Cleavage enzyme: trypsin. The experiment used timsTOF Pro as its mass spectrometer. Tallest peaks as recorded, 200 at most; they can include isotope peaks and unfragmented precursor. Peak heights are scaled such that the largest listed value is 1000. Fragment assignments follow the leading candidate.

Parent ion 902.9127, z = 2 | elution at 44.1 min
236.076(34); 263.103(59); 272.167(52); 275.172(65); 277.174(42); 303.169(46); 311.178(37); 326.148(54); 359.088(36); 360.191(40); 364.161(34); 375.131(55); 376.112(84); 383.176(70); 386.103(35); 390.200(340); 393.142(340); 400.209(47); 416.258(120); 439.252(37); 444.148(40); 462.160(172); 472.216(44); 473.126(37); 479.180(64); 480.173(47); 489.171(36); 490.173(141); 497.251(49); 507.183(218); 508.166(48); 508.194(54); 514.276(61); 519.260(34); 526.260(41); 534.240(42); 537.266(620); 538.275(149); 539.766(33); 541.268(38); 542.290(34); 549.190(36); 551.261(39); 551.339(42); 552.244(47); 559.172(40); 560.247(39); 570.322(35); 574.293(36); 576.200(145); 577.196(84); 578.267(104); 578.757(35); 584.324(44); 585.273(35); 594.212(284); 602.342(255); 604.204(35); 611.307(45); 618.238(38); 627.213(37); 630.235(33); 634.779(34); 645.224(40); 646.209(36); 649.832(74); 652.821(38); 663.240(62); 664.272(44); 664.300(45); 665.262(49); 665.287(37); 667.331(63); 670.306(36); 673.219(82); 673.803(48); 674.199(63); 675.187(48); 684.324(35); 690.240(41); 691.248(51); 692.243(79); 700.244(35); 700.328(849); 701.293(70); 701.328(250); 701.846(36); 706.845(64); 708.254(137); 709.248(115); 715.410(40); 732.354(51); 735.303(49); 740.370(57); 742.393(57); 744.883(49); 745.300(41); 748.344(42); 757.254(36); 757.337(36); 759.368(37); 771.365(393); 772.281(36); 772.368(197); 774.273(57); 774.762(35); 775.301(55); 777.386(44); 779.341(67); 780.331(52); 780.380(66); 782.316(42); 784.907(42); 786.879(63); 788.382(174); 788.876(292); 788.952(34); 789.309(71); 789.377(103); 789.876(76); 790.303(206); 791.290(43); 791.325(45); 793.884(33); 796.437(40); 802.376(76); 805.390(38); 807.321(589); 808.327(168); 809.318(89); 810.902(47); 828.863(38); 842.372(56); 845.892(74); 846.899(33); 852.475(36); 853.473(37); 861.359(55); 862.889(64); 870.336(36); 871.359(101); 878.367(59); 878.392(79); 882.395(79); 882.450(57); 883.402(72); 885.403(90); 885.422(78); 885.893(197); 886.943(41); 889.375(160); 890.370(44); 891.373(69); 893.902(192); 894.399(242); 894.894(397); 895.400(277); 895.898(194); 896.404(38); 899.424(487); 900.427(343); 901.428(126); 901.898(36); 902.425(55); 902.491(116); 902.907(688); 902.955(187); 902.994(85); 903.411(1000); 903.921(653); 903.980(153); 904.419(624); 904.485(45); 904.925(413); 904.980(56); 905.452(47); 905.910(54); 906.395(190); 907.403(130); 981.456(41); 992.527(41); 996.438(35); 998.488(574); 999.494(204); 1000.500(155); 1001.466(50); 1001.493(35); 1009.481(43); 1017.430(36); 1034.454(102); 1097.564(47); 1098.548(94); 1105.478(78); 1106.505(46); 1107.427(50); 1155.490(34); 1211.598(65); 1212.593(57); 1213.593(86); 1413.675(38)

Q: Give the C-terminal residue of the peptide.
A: The residue is lysine (K).

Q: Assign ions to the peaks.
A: 263.103 internal FD, 275.172 y2, 375.131 b3-H2O, 376.112 b3-NH3, 390.200 y3, 393.142 b3, 480.173 internal DYNS, 489.171 b4-H2O, 507.183 b4, 519.260 y4-H2O, 537.266 y4, 576.200 b5-H2O, 577.196 b5-NH3, 594.212 b5, 649.832 y11^2, 690.240 b6-H2O, 700.328 y5, 701.328 y5 M+1, 706.845 y12^2, 708.254 b6, 771.365 y6, 772.368 y6 M+1, 788.382 y13^2, 789.309 b7-H2O, 790.303 b7-NH3, 807.321 b7, 808.327 b7 M+1, 845.892 y14^2, 882.395 y7-NH3, 883.402 y7-NH3 M+1, 889.375 b8-NH3, 893.902 parent-H2O^2, 894.399 parent-NH3^2, 894.894 parent-NH3^2 M+1, 895.400 parent-NH3^2 M+2, 895.898 parent-NH3^2 M+3, 899.424 y7, 900.427 y7 M+1, 901.428 y7 M+2, 902.425 y7 M+3, 902.907 parent^2, 903.411 parent^2 M+1, 903.921 parent^2 M+2, 904.419 parent^2 M+3, 906.395 b8, 907.403 b8 M+1, 981.456 y8-NH3, 998.488 y8, 999.494 y8 M+1, 1000.500 y8 M+2, 1017.430 b9-NH3, 1034.454 b9, 1097.564 y9, 1105.478 b10, 1211.598 y10, 1212.593 y10 M+1, 1213.593 y10 M+2

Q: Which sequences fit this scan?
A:
1) NDYNSNVVQAYFDQK	99%

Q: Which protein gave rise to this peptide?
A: SusD/RagB family nutrient-binding outer membrane lipoprotein (CE91St7_06630, A0A0K2HFU7), residues 298 to 312 (shared; other genes: 1).